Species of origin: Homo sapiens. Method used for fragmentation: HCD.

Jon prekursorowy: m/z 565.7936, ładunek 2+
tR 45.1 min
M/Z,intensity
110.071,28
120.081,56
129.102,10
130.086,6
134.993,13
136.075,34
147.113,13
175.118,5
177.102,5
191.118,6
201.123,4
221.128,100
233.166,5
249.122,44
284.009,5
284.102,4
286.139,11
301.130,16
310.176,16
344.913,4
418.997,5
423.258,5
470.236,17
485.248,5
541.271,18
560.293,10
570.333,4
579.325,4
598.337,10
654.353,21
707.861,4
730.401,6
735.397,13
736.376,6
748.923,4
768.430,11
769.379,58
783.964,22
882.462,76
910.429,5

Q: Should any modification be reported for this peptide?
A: Negative.

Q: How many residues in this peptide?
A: A total of 10 residues.

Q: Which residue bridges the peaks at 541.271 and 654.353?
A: A gap of 113.082 fits leucine or isoleucine (L/I), residue mass 113.084.

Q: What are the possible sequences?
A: TFIDLAGHEK
P(correct): 0.99

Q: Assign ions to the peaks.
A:
  110.071 immonium H
  120.081 immonium F
  129.102 y1-H2O+
  130.086 y1-NH3+
  147.113 y1+
  221.128 a2+
  249.122 b2+
  470.236 y4+
  541.271 y5+
  654.353 y6+
  769.379 y7+
  882.462 y8+

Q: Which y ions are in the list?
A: y1, y4, y5, y6, y7 and y8.

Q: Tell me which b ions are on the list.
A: b2.

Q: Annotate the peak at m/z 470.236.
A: The signal at m/z 470.236 is annotated y4+: the last 4 residues (GHEK), charge 1+.